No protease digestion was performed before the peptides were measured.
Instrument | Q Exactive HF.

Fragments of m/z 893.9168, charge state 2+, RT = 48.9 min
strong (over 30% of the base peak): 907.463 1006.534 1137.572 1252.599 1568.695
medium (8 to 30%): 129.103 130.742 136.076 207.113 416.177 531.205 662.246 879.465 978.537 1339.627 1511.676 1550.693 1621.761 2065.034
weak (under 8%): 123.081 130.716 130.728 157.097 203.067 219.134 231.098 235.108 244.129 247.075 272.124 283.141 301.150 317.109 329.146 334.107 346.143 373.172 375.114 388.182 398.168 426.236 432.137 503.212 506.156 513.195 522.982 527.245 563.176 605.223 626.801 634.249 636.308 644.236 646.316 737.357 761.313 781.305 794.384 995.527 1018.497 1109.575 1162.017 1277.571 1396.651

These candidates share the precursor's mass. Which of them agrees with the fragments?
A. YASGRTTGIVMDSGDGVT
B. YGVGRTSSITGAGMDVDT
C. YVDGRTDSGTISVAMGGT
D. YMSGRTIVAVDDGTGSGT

A (YASGRTTGIVMDSGDGVT). Ion matches (b and y): 15 for A, 0 for B, 2 for C and 0 for D.

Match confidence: near certain
Peak labels:
y2	219.134
y8	781.305
b2	235.108
b6	636.308
b7	737.357
b8	794.384
b9	907.463
b10	1006.534
b11	1137.572
b12	1252.599
b12++	626.801
b13	1339.627
b14	1396.651
b15	1511.676
b16	1568.695
y4-H2O	373.172
b16-H2O	1550.693
a2	207.113
a9	879.465
a10	978.537
a11	1109.575
internal-GV-CO	129.103
internal-GV	157.097
internal-DS	203.067
internal-MD	247.075
internal-DGV	272.124
internal-SGDG	317.109
internal-GDGV	329.146
internal-MDS	334.107
internal-VMD	346.143
internal-DSGD	375.114
imm. Y	136.076